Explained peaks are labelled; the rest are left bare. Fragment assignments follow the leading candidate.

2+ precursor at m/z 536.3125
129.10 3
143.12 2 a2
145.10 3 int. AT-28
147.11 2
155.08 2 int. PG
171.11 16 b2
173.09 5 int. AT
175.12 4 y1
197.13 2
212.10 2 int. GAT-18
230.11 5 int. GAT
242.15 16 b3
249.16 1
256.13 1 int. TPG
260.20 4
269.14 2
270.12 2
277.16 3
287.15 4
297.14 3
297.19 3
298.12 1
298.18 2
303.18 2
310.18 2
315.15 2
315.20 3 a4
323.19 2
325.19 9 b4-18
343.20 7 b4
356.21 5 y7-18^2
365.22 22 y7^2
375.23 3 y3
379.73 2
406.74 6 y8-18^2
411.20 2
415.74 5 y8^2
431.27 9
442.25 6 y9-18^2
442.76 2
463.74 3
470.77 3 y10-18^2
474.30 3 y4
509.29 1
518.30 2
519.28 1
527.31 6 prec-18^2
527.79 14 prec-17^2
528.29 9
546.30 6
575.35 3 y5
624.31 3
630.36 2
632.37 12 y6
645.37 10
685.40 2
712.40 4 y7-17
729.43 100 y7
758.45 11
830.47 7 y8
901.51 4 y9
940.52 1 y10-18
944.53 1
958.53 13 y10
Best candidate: LGATPGTVTVR
Estimated confidence: very strong, 99%
Formula: C46H82N14O15 | Theoretical neutral mass: 1070.6084 Da | Explained intensity: 73% | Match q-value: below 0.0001 | Protein: Glycoside hydrolase family 2 sugar binding (Amuc_0539, B2UP07) | Location: 818-828
Probable second peptide in the scan: QWIVDQRK [z=2] - y1 147.11, b2 315.15, y3 431.27, y4 546.30, y5 645.37, y6 758.45, y7 944.53

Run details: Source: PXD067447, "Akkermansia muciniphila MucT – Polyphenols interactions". Biological source: Akkermansia muciniphila ATCC BAA-835. Experimental condition: strain: MucT (ATCC BAA-835); material: cells; medium: basal medium; treatment: vehicle control; time: 21 h. The proteins had been digested by trypsin. The measurements used Orbitrap Exploris 480 as the mass spectrometer and HCD for fragmentation.